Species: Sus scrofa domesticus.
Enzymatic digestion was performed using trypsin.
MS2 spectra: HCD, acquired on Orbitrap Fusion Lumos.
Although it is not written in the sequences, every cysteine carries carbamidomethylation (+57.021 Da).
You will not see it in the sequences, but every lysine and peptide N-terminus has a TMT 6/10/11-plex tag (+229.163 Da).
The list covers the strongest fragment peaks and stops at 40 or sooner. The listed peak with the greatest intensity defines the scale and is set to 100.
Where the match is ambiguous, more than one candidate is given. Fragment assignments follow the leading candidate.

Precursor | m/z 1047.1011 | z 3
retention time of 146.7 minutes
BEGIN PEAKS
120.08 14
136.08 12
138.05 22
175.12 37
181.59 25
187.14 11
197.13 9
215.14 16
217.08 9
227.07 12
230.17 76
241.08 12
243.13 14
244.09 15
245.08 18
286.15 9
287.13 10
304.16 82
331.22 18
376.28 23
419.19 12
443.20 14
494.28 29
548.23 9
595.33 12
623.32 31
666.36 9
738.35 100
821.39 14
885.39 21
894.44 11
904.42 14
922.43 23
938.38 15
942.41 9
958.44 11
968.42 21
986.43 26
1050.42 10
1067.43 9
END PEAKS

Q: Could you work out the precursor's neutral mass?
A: 3138.281 Da; that is (m/z − 1.00728) times 3.

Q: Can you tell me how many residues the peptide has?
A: It has 23 residues.

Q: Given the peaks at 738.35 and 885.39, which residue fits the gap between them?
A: They sit 147.04 apart, and that matches methionine (M) with oxidation (residue mass 147.04).

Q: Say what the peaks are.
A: 738.35 b4, 304.16 y2, 230.17 intact tag, 175.12 y1, 623.32 b3, 494.28 b2, 986.43 b6, 922.43 b6-CH4SO, 968.42 b6-H2O, 885.39 b5, 245.08 ED internal, 331.22 b1, 215.14 TL internal, 938.38 y7, 244.09 NE internal, 821.39 b5-CH4SO, 243.13 LE internal, 120.08 imm(F), 136.08 imm(Y), 227.07 ED-H2O internal, 419.19 y3, 595.33 a3, 187.14 TL-CO internal, 958.44 a6, 287.13 y2-NH3, 217.08 ED-CO internal, 548.23 y4, 1067.43 y8, 197.13 TL-H2O internal, 286.15 y2-H2O

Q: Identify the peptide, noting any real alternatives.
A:
1. TYEDM[Oxidation]TLEELEDNEDEFNEEDER - very strong

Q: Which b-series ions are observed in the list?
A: b1, b2, b3, b4, b5 and b6.

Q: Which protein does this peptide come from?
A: Phosducin-like protein 3 (PDCL3, A0A4X1W2U7), residues 50 to 72.

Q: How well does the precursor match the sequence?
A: m/z (calc) = 1047.1013; error = -0.2 ppm.